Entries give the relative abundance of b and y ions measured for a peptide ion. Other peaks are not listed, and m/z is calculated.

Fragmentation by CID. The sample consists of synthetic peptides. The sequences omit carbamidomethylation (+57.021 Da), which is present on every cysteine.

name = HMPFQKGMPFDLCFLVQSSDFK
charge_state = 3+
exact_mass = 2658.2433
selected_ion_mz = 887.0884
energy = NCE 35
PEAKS
269.107	5.0 <b2>
294.181	3.0 <y2>
356.169	3.0 <y6^2>
366.159	3.0 <b3>
385.194	1.0 <b6^2>
405.703	2.0 <y7^2>
409.208	4.0 <y3>
413.705	6.0 <b7^2>
479.225	2.0 <b8^2>
496.240	2.0 <y4>
513.228	3.0 <b4>
527.752	4.0 <b9^2>
535.779	3.0 <y9^2>
583.272	7.0 <y5>
601.286	7.0 <b10^2>
615.795	3.0 <y10^2>
641.286	7.0 <b5>
658.799	13.0 <b11^2>
672.337	5.0 <y11^2>
711.331	12.0 <y6>
715.341	26.0 <b12^2>
729.850	10.0 <y12^2>
769.381	14.0 <b6>
795.357	14.0 <b13^2>
803.385	10.0 <y13^2>
810.399	14.0 <y7>
826.403	11.0 <b7>
868.891	90.0 <b14^2>
917.431	6.0 <y15^2>
923.483	9.0 <y8>
925.433	8.0 <b15^2>
945.942	6.0 <y16^2>
957.443	8.0 <b8>
974.967	12.0 <b16^2>
1038.996	13.0 <b17^2>
1054.496	5.0 <b9>
1070.552	13.0 <y9>
1074.019	7.0 <y18^2>
1082.512	10.0 <b18^2>
1126.028	8.0 <b19^2>
1147.553	3.0 <y19^2>
1183.542	18.0 <b20^2>
1196.079	100.0 <y20^2>
1201.565	4.0 <b10>
1230.582	9.0 <y10>
1257.076	8.0 <b21^2>
1261.599	9.0 <y21^2>
1316.591	3.0 <b11>
1343.666	6.0 <y11>
1429.676	1.0 <b12>
1458.693	3.0 <y12>
1702.815	3.0 <y14>
//

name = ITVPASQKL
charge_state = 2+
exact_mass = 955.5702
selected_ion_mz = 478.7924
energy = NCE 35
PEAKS
215.139	10.0 <b2>
260.197	3.0 <y2>
314.207	3.0 <b3>
322.192	5.0 <y6^2>
371.727	17.0 <y7^2>
388.255	1.0 <y3>
413.245	12.0 <b8^2>
422.250	5.0 <y8^2>
546.325	2.0 <y5>
643.377	100.0 <y6>
697.388	3.0 <b7>
742.446	26.0 <y7>
825.483	4.0 <b8>
843.493	4.0 <y8>
//

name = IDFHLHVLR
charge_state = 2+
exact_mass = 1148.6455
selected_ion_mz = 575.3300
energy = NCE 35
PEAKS
175.119	3.0 <y1>
229.118	1.0 <b2>
257.126	2.0 <b4^2>
288.203	7.0 <y2>
376.187	1.0 <b3>
387.271	23.0 <y3>
461.275	100.0 <y7^2>
488.274	2.0 <b8^2>
513.246	13.0 <b4>
518.788	22.0 <y8^2>
524.330	40.0 <y4>
626.330	14.0 <b5>
637.414	31.0 <y5>
763.389	4.0 <b6>
774.473	9.0 <y6>
862.457	6.0 <b7>
921.542	3.0 <y7>
975.541	7.0 <b8>
1036.569	2.0 <y8>
//

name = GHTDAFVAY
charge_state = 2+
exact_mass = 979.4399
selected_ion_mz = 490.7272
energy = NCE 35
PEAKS
182.081	48.0 <y1>
253.118	45.0 <y2>
352.187	6.0 <y3>
364.672	6.0 <b7^2>
400.190	55.0 <b8^2>
462.217	2.0 <y8^2>
482.199	33.0 <b5>
499.255	1.0 <y4>
629.268	9.0 <b6>
728.336	73.0 <b7>
799.373	100.0 <b8>
//

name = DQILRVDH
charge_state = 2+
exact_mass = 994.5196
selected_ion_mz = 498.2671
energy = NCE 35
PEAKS
156.077	25.0 <y1>
244.093	56.0 <b2>
271.104	9.0 <y2>
357.177	18.0 <b3>
363.219	3.0 <b6^2>
370.172	10.0 <y3>
376.724	17.0 <y6^2>
420.732	2.0 <b7^2>
440.754	57.0 <y7^2>
470.261	6.0 <b4>
526.273	28.0 <y4>
626.362	17.0 <b5>
639.357	80.0 <y5>
725.430	29.0 <b6>
752.441	66.0 <y6>
840.457	100.0 <b7>
//

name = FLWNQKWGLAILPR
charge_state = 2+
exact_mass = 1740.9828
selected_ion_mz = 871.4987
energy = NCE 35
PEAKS
261.160	1.0 <b2>
272.172	11.0 <y2>
370.245	1.0 <y7^2>
385.256	21.0 <y3>
447.239	3.0 <b3>
498.340	11.0 <y4>
527.332	4.0 <y9^2>
561.282	7.0 <b4>
569.377	25.0 <y5>
587.314	2.0 <b9^2>
591.361	2.0 <y10^2>
648.383	12.0 <y11^2>
679.374	2.0 <b11^2>
682.461	9.0 <y6>
689.341	16.0 <b5>
735.916	9.0 <b12^2>
739.482	62.0 <y7>
741.422	65.0 <y12^2>
784.443	4.0 <b13^2>
797.964	6.0 <y13^2>
817.436	14.0 <b6>
925.562	100.0 <y8>
1003.515	23.0 <b7>
1053.657	41.0 <y9>
1060.536	5.0 <b8>
1173.620	12.0 <b9>
1181.715	18.0 <y10>
1244.657	6.0 <b10>
1295.758	16.0 <y11>
1357.742	18.0 <b11>
1470.826	17.0 <b12>
1481.838	8.0 <y12>
1567.878	2.0 <b13>
1594.922	3.0 <y13>
//

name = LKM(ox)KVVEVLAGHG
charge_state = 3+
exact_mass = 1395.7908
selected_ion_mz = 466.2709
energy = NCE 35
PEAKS
171.082	4.2 <y4^2>
195.114	4.2 <b3^2>
213.098	12.5 <y2>
227.624	8.3 <y5^2>
242.186	12.5 <b2>
270.120	12.5 <y3>
277.158	8.3 <y6^2>
308.696	8.3 <b5^2>
341.157	50.0 <y4>
341.680	8.3 <y7^2>
358.230	37.5 <b6^2>
389.222	20.8 <b3>
391.214	20.8 <y8^2>
422.752	45.8 <b7^2>
440.748	20.8 <y9^2>
454.241	87.5 <y5>
472.286	4.2 <b8^2>
517.317	12.5 <b4>
528.828	37.5 <b9^2>
553.309	54.2 <y6>
564.346	12.5 <b10^2>
578.313	100.0 <y11^2>
592.857	12.5 <b11^2>
616.385	12.5 <b5>
642.361	29.2 <y12^2>
682.352	29.2 <y7>
715.453	12.5 <b6>
781.420	12.5 <y8>
844.496	8.3 <b7>
//

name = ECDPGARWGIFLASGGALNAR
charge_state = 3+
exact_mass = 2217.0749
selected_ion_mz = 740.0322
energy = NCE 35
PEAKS
246.156	5.0 <y2>
272.664	3.0 <y5^2>
290.081	3.0 <b2>
301.174	1.0 <y6^2>
329.685	2.0 <y7^2>
360.199	20.0 <y3>
373.201	2.0 <y8^2>
393.664	1.0 <b7^2>
405.107	4.0 <b3>
408.720	3.0 <y9^2>
465.262	4.0 <y10^2>
473.283	36.0 <y4>
486.703	4.0 <b8^2>
502.160	6.0 <b4>
515.214	6.0 <b9^2>
538.796	12.0 <y11^2>
544.320	21.0 <y5>
559.182	7.0 <b5>
571.756	10.0 <b10^2>
595.338	7.0 <y12^2>
601.342	66.0 <y6>
623.849	8.0 <y13^2>
630.219	11.0 <b6>
645.290	30.0 <b11^2>
658.363	100.0 <y7>
701.832	73.0 <b12^2>
716.888	39.0 <y14^2>
745.395	36.0 <y8>
780.867	79.0 <b14^2>
786.320	9.0 <b7>
794.939	6.0 <y15^2>
809.378	52.0 <b15^2>
816.432	67.0 <y9>
830.458	6.0 <y16^2>
837.888	29.0 <b16^2>
858.968	5.0 <y17^2>
873.407	44.0 <b17^2>
907.495	25.0 <y18^2>
929.516	34.0 <y10>
965.008	9.0 <y19^2>
972.399	13.0 <b8>
986.970	14.0 <b19^2>
1022.489	7.0 <b20^2>
1029.421	5.0 <b9>
1045.023	7.0 <y20^2>
1076.585	8.0 <y11>
1142.505	6.0 <b10>
1189.669	2.0 <y12>
1289.573	3.0 <b11>
1402.657	1.0 <b12>
//

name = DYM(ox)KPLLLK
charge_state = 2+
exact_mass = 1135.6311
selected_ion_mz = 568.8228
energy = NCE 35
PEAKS
243.686	1.0 <y4^2>
260.197	9.0 <y2>
279.098	4.0 <b2>
373.281	5.0 <y3>
426.133	10.0 <b3>
429.778	38.0 <y7^2>
439.228	3.0 <b7^2>
486.365	3.0 <y4>
495.770	3.0 <b8^2>
511.309	100.0 <y8^2>
554.228	3.0 <b4>
583.418	44.0 <y5>
651.281	1.0 <b5>
711.513	33.0 <y6>
764.365	4.0 <b6>
858.548	14.0 <y7>
877.449	15.0 <b7>
990.533	24.0 <b8>
//

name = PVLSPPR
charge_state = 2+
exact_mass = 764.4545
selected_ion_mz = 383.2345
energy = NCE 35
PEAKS
197.128	44.0 <b2>
310.213	17.0 <b3>
369.224	20.0 <y3>
397.245	6.0 <b4>
456.257	36.0 <y4>
569.341	100.0 <y5>
668.409	6.0 <y6>
//

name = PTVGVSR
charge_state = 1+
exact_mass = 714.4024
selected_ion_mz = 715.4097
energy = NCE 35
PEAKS
262.151	19.0 <y2>
298.176	16.7 <b3>
355.198	83.3 <b4>
361.219	11.9 <y3>
418.241	33.3 <y4>
454.266	100.0 <b5>
517.309	47.6 <y5>
541.298	50.0 <b6>
618.357	26.2 <y6>
//

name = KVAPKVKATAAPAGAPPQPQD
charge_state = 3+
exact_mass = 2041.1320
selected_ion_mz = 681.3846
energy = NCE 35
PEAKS
359.156	19.0 <y3>
533.343	3.0 <b11^2>
617.388	3.0 <b13^2>
645.898	1.0 <b14^2>
729.943	2.0 <b16^2>
778.470	1.0 <b17^2>
842.499	100.0 <b18^2>
891.025	2.0 <b19^2>
957.526	4.0 <y20^2>
977.469	1.0 <y10>
//